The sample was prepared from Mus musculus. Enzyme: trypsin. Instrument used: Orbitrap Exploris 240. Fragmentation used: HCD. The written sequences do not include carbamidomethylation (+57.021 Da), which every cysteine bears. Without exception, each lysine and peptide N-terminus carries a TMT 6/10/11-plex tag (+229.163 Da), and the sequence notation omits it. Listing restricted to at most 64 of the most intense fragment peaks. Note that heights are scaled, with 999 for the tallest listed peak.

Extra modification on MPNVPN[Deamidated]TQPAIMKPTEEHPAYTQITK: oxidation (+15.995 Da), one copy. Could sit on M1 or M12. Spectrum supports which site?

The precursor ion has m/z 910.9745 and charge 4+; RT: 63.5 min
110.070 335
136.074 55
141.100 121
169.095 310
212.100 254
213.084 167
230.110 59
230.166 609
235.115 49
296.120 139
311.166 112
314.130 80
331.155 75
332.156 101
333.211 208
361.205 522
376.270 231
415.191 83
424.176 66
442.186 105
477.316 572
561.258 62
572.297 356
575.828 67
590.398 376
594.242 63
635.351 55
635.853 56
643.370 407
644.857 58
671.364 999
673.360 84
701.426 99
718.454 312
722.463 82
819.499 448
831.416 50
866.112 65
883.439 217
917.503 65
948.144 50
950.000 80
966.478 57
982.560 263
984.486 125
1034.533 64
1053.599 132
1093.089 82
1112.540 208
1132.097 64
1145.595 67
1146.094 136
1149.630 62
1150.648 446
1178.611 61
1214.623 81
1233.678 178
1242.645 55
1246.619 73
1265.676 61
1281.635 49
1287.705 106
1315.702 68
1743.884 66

Site: M12. Peptide: MPNVPN[Deamidated]TQPAIM[Oxidation]KPTEEHPAYTQITK. It is M12, and not M1, that fits b1 at 361.205, b3 at 572.297 and b4 at 671.364.

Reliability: 0.95
Interpreted peaks:
* 110.070 = Imm-H
* 136.074 = Imm-Y
* 141.100 = internal-PA-28
* 169.095 = internal-PA
* 212.100 = internal-PN
* 213.084 = internal-PN[Deamidated]
* 230.110 = internal-TQ
* 230.166 = whole tag
* 235.115 = internal-HP
* 296.120 = internal-PN[Deamidated]T-18
* 311.166 = internal-PNV
* 314.130 = internal-PN[Deamidated]T
* 332.156 = internal-AIM[Oxidation]
* 333.211 = a1
* 361.205 = b1
* 376.270 = y1
* 442.186 = internal-PN[Deamidated]TQ
* 477.316 = y2
* 561.258 = internal-PAYTQ
* 572.297 = b3
* 575.828 = y8^2+
* 590.398 = y3
* 594.242 = internal-PTEEH
* 635.351 = y9-18^2+
* 635.853 = y9-18^2+ isotope
* 643.370 = a4
* 671.364 = b4
* 701.426 = y4-17
* 718.454 = y4
* 819.499 = y5
* 883.439 = b6
* 966.478 = b7-18
* 982.560 = y6
* 984.486 = b7
* 1053.599 = y7
* 1112.540 = b8
* 1150.648 = y8
* 1287.705 = y9
* 1743.884 = y13